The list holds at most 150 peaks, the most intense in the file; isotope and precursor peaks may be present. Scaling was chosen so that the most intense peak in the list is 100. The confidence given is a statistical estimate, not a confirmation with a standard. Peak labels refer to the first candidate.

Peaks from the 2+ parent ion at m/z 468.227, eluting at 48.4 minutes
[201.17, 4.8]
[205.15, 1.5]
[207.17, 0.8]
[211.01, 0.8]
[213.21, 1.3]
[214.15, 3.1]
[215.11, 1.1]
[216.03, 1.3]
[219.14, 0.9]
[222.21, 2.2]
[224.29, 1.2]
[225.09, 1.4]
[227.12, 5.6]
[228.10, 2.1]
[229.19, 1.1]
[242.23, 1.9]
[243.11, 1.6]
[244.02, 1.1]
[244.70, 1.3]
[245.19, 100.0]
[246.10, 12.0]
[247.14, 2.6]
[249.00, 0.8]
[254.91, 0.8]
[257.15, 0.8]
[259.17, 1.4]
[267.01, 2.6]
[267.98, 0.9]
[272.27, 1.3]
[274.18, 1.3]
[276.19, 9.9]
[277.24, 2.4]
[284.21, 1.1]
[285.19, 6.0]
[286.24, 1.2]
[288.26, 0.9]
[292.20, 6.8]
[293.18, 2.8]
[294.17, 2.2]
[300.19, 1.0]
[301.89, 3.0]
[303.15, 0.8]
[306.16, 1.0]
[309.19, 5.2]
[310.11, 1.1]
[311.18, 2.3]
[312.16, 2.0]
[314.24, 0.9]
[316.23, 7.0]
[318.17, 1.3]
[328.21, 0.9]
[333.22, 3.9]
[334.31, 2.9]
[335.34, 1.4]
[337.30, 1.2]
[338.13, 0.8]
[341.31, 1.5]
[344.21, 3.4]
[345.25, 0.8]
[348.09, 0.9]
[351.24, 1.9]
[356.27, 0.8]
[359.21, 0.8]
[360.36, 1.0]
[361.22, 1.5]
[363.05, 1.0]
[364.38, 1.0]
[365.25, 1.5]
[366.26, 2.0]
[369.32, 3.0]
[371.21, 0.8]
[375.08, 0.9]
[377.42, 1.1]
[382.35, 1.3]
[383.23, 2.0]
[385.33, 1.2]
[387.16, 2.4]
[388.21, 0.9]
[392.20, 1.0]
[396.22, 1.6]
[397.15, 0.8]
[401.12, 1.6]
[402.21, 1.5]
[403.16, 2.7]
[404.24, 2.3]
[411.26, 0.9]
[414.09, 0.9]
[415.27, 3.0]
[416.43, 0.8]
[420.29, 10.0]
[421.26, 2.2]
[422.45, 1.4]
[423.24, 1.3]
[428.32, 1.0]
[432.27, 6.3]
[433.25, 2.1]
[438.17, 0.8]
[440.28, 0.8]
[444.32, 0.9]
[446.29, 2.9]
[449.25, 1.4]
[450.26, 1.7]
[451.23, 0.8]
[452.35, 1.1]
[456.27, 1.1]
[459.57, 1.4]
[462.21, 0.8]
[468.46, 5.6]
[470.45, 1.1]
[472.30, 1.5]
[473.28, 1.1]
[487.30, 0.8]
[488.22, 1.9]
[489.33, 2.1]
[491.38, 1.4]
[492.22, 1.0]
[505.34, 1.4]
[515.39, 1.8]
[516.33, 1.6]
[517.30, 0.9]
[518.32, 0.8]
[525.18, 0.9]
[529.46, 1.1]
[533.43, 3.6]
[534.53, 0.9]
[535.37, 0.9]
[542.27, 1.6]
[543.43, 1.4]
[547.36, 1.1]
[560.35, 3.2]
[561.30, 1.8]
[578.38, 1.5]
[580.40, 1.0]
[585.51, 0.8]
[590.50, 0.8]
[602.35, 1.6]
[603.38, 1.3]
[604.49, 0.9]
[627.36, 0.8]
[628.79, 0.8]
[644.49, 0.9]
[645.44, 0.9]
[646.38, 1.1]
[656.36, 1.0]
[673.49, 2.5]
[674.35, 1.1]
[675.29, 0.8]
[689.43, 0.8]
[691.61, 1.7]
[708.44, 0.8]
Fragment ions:
- 245.19: y2
- 292.20: b3
- 316.23: y3
- 420.29: b4
- 421.26: b4 13C
- 533.43: b5
- 534.53: b5 13C
- 673.49: b7-18
- 674.35: b7-18 13C
Possible identities:
- SGFQISAPE [98%]
Modified residues: none
Theoretical neutral mass: 934.4396 Da
Share of listed intensity explained: 36%
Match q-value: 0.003
Stretches of unproven order: S1-F3, P8-E9

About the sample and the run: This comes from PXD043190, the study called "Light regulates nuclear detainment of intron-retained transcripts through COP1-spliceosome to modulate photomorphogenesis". The analysed material came from Arabidopsis thaliana. For digestion, trypsin was used. Mass spectrometer Orbitrap Fusion, fragmentation HCD. Fragment masses are of low resolution, good to about 0.5 m/z.